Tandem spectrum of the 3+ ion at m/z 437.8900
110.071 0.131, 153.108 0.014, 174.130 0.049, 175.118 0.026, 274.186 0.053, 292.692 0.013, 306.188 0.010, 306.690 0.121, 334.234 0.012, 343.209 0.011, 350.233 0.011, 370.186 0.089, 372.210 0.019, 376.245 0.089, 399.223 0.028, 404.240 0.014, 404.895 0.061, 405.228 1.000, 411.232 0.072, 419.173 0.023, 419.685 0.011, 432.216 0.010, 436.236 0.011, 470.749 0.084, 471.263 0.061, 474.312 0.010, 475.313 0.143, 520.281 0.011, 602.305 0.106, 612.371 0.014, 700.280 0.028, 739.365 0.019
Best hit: [iTRAQ8plex]-AVHMQS[Phospho]VR
Conf.: firm, 99%
Monoisotopic mass: 1310.6473 Da
Error: +0.7 ppm
Intensity explained: 87%
Cleavages seen: 7 of 7
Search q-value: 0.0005
Order taken from the database: none
What each peak is:
175.118	y_1
274.186	y_2
700.280	y_5
419.173	y_6²⁺
376.245	b_1
475.313	b_2
612.371	b_3
306.690	b_3²⁺
372.210	b_4²⁺
436.236	b_5²⁺
343.209	y_3-H3PO4
471.263	y_4-H3PO4
602.305	y_5-H3PO4
739.365	y_6-H3PO4
370.186	y_6-H3PO4²⁺
470.749	b_6-H3PO4²⁺
520.281	b_7-H3PO4²⁺
405.228	parent-H3PO4³⁺
432.216	parent-NH3³⁺
110.071	Imm-H

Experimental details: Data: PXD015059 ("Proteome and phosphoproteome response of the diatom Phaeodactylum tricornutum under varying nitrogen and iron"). The sample is from Phaeodactylum tricornutum. Sample conditions: material: cells. Proteolytic enzyme: trypsin. Which instrument? LTQ Orbitrap Velos.